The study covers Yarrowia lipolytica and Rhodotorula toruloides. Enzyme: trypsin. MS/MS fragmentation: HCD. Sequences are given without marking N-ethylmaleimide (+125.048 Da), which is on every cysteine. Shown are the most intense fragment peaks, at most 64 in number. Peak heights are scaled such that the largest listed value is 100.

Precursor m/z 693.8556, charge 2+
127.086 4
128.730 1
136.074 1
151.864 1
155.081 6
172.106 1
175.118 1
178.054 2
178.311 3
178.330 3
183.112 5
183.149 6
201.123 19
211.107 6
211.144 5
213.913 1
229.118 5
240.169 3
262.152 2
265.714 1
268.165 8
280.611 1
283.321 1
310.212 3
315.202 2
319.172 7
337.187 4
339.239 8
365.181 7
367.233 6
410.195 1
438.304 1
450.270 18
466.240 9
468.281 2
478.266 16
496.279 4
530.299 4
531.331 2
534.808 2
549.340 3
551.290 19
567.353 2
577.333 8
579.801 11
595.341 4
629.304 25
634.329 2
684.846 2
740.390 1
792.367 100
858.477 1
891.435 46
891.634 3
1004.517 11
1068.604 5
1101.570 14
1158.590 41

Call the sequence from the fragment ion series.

Since the precursor at m/z 693.8556 has charge 2+, its neutral mass is 1385.697 Da.

y series, C-terminal residue first, counted from water plus a proton (19.018):
y1 175.118: +156.100 = R
y2 262.152: +87.034 = S
y3 319.172: +57.020 = G
y4 466.240: +147.068 = F
y5 629.304: +163.064 = Y
y6 792.367: +163.063 = Y
y7 891.435: +99.068 = V
y8 1004.517: +113.082 = L/I
y9 1101.570: +97.053 = P
y10 1158.590: +57.020 = G
Delta (MH+ - last y): 228.11 = a gap that could be D + L/I, or E + V

b-ion ladder, read starting at the N-terminus, from a single proton (1.007):
b2 229.118: +228.111 = a gap that could be D + L/I, or E + V, or M + P
b? 496.279: +267.161 = residues not identified by this step
b? 595.341: +99.062 = V

Together the steps give <gap 228.111>GPLVYYFGSR, with each open stretch written as its mass. Mass does not tell L from I, so L stands for either.

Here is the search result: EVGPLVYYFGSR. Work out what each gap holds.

Gap 228.111 -> EV (228.111)
The whole peptide comes to 1385.698 Da, against 1385.697 measured.

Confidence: near certain
Ions assigned:
792.367: y(6)
891.435: y(7)
1158.590: y(10)
629.304: y(5)
201.123: a(2)
551.290: y(9)++
478.266: b(5)-H2O
1101.570: y(9)
1004.517: y(8)
579.801: y(10)++
466.240: y(4)
577.333: b(6)-H2O
268.165: int GPL
365.181: b(4)-H2O
319.172: y(3)
367.233: int VGPL
155.081: int GP
183.149: int PL-CO
211.107: b(2)-H2O
229.118: b(2)
211.144: int PL
496.279: b(5)
127.086: int GP-CO
595.341: b(6)
310.212: int PLV
684.846: parent-H2O++
567.353: a(6)
262.152: y(2)
468.281: a(5)
740.390: b(7)-H2O
175.118: y(1)
136.074: imm Y